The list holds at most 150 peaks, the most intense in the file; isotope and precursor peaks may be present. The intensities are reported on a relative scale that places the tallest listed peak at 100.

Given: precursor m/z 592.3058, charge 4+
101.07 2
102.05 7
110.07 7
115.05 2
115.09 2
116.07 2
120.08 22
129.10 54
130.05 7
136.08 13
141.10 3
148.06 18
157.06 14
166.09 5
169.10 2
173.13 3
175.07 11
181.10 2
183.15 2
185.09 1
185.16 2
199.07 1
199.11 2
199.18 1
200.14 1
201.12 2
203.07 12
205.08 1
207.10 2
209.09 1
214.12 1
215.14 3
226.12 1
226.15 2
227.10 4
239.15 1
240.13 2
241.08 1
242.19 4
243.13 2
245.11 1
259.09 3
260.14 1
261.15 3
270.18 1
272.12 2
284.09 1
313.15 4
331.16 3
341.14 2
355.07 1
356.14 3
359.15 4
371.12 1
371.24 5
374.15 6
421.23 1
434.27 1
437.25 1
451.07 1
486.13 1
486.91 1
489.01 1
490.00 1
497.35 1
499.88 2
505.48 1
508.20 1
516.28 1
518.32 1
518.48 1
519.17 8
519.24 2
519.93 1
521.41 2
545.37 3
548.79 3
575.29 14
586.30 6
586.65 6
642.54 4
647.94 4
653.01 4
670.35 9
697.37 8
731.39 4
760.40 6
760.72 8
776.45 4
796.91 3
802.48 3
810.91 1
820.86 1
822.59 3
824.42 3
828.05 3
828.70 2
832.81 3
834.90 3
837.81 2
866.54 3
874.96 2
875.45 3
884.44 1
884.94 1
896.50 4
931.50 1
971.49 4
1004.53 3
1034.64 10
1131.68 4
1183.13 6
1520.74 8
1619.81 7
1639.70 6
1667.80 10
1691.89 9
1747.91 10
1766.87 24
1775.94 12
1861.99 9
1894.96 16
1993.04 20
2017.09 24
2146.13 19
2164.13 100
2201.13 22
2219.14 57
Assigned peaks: 148.06 (y1 +E) | 374.15 (y3 +PE) | 1520.74 (y13) | 1667.80 (y14 +F) | 1766.87 (y15 +V) | 1894.96 (y16 +K) | 1004.53 (y17++ +I) | 2164.13 (y19 +GV) | 203.07 (b2 +SD) | 359.15 (b4 +GV) | 1993.04 (b18) | 697.37 (b19+++ +P) | 2219.14 (b20 +E) | 130.05 (y1-H2O) | 259.09 (y2-H2O) | 356.14 (y3-H2O) | 2146.13 (y19-H2O) | 341.14 (b4-H2O) | 2201.13 (b20-H2O) | 175.07 (a2) | 331.16 (a4) | 181.10 (int(TP-H2O)) | 199.11 (int(TP)) | 209.09 (int(PE-H2O)) | 227.10 (int(PE)) | 242.19 (int(IK)) | 260.14 (int(MK)) | 270.18 (int(GVI)) | 272.12 (int(DGV)) | 102.05 (imm(E)) | 120.08 (imm(F))
Likeliest peptide: SDGVIKVFNDMKVRKSSTPEE
Probability: 99%
Formula: C101H168N28O35S; Error: -0.3 ppm; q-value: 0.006; Protein match: Cofilin-1 (CFL1, Q5E9F7); Organism: Bos taurus; Precursor neutral mass: 2365.194 Da; Residues whose order the peaks leave open: S1-D2, G3-V4, N9-T18

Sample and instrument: Species: Bos taurus. The experiment did not involve protease digestion of the sample.